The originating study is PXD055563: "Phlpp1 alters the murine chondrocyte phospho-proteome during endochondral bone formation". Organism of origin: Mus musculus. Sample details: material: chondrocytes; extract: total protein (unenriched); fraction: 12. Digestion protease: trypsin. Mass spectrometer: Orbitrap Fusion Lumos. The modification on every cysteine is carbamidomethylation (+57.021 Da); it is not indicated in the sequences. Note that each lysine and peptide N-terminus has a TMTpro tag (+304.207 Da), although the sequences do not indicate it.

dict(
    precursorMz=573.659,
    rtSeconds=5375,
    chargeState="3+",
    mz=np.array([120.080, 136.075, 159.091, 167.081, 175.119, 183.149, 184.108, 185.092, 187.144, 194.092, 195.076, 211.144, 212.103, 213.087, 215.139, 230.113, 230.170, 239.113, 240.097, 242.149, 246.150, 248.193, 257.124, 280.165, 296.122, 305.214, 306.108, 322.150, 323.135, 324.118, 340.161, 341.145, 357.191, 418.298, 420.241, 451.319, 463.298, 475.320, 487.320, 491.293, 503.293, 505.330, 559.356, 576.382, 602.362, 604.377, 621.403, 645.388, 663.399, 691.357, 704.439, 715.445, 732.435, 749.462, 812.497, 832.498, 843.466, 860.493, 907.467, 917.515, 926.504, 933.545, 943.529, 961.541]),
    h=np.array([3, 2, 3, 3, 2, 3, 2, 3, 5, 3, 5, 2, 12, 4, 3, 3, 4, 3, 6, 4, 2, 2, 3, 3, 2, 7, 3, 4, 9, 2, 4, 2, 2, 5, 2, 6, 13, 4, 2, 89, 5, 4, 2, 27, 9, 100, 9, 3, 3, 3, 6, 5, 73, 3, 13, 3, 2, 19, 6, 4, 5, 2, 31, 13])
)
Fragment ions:
812.50 y7
602.36 y5
305.21 cleaved tag
907.47 b6
503.29 y4
715.45 y6
418.30 b1
505.33 b2
645.39 b4-H2O
663.40 b4
175.12 y1
487.32 b2-H2O
Best match: LSASEDPLVQSLR
Match confidence: 90%
Modified residues: only the fixed ones; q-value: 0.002; Protein match: Lanosterol synthase (Lss, Q8BLN5); Location: 249-261; Protein's organism: Mus musculus; Residues whose order the peaks leave open: A3-S4, E5-D6, Q10-L12